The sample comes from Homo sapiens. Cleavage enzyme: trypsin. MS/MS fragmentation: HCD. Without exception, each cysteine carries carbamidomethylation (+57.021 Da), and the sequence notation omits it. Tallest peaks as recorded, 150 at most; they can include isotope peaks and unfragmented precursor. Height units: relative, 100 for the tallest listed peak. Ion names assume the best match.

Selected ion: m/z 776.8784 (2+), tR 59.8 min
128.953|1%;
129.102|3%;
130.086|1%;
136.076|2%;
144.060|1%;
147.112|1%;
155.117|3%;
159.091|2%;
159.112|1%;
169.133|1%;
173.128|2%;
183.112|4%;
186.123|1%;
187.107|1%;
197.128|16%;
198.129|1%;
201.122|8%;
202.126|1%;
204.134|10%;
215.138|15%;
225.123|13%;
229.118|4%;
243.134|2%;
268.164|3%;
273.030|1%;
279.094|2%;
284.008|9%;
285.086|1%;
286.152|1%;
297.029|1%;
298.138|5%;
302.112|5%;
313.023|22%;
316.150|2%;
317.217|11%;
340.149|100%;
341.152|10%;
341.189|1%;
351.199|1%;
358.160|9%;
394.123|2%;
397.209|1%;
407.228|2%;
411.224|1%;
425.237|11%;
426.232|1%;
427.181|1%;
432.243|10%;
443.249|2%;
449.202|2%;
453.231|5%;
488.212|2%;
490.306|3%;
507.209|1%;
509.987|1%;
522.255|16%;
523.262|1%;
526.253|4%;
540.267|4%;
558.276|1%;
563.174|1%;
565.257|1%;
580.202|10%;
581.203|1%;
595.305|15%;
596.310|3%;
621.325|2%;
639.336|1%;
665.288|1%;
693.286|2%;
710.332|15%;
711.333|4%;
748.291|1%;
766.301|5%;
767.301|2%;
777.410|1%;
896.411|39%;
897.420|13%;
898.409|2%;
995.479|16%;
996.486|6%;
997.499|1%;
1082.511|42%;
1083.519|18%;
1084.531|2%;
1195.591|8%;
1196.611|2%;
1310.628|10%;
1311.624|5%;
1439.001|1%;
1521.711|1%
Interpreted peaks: y1 +K = 147.11; y2 +G = 204.13; y3 +I = 317.22; y4 +D = 432.24; y5 +Y = 595.31; y6 +D = 710.33; y7 +W = 896.41; y8 +V = 995.48; y9 +S = 1082.51; y10 +I = 1195.59; y11 +D = 1310.63; b2 +(+42.01)-SL = 243.13; b3 +D = 358.16; b5 +IS = 558.28; y1-H2O = 129.10; y1-NH3 = 130.09; y2-H2O = 186.12; y2-NH3 = 187.11; b2-H2O = 225.12; b3-H2O = 340.15; b4-H2O = 453.23; b5-H2O = 540.27; b6-H2O = 639.34; a2 = 215.14; IS-CO internal = 173.13; IS-H2O internal = 183.11; IS internal = 201.12; LD internal = 229.12; DY internal = 279.09; VW internal = 286.15; DIS-H2O internal = 298.14; WD internal = 302.11; DIS internal = 316.15; DYD internal = 394.12; YDIG internal = 449.20; SVWD internal = 488.21; DYDI internal = 507.21; WDYD internal = 580.20; imm(Y) = 136.08; imm(W) = 159.09; IS internal+i = 202.13; b3-H2O+i = 341.15; WDYD internal+i = 581.20; y5+i = 596.31; y6+i = 711.33; y7+i = 897.42; y8+i = 996.49; y9+i = 1083.52; y9+2i = 1084.53; y11+i = 1311.62
Sequence: (+42.01)-SLDISVWDYDIGK (firm, 99%)
Mods: acetylation on the N-terminus | Formula: C71H105N15O24 | Precursor mass error: -2.2 ppm | Explained intensity: 77% | Cleavages seen: 11 of 12 | Protein: Rabphilin-3A (RPH3A, Q9Y2J0) | Protein positions: 634-646 | Species: Homo sapiens | Observed mass: 1551.742 Da | Stretches of unproven order: S1-L2